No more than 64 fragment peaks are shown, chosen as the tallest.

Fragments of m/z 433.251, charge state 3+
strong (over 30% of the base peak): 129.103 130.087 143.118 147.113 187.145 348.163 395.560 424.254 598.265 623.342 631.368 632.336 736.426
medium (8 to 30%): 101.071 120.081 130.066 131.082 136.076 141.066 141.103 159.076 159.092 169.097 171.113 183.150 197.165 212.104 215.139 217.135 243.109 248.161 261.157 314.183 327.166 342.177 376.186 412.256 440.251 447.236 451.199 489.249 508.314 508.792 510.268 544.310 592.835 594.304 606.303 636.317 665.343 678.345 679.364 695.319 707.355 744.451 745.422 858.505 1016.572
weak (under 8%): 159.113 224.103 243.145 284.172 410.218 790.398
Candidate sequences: {"LPASALLGK[+57.0215]ENK": 0.35}
Observed mass: 1296.731 Da
Peak annotations:
129.103	y1-H2O
130.087	y1-NH3
131.082	y2²⁺
147.113	y1
183.150	a2
243.145	y2-H2O
261.157	y2
395.560	y11³⁺
412.256	a5
440.251	b5
508.792	y9²⁺
544.310	y10²⁺
592.835	y11²⁺
632.336	y5
745.422	y6
858.505	y7
1016.572	y9

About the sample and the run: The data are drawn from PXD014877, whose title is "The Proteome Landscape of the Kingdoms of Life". Conditions of this sample: organism: Gallus gallus; fraction: high-pH fraction 7. Digested with trypsin. How were the spectra acquired? On Q Exactive, using HCD.